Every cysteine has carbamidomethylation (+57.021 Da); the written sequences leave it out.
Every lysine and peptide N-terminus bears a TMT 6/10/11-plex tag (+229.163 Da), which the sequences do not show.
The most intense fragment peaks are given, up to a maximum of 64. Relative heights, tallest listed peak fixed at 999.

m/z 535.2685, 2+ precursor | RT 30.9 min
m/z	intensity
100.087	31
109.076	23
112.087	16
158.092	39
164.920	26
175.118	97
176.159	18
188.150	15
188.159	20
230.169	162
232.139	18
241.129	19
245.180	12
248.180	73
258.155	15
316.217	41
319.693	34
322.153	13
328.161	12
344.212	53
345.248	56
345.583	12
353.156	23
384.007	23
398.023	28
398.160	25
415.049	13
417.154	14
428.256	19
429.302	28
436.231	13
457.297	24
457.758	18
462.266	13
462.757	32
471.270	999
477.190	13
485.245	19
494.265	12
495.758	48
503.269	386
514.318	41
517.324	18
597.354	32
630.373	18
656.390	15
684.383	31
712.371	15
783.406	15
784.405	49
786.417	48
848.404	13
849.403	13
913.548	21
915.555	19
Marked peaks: y1 at 175.118, y2 at 322.153, b1 at 344.212, b2 at 457.297, b3 at 514.318, y1-NH3 at 158.092, y2-CH4SO at 258.155, b4-CH4SO at 597.354, b5-CH4SO at 684.383, a1 at 316.217, a2 at 429.302, p-CH4SO²⁺ at 503.269, immonium R-NH3 at 112.087, intact tag at 230.169
First choice: NLGM[Oxidation]SM[Oxidation]R (prob. 90%)
Formula: C39[13C]4H77N12[15N]O14S2
Calculated monoisotopic mass: 1068.5259 Da
Precursor error: -3.2 ppm
Share of listed intensity explained: 34%
Backbone bonds with an ion: 5 of 6
Species: Mus musculus
Order taken from the database: M4-S5

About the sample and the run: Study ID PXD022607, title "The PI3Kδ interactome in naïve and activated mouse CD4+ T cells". This one is from Mus musculus. The sample: material: CD4+ T cell blasts; extract: streptavidin affinity purification; mixed: p110δ-AviTag vs control pull-down, unstimulated vs TCR-stimulated. The proteins underwent trypsin digestion. Instrument: Q Exactive Plus; fragmentation: HCD.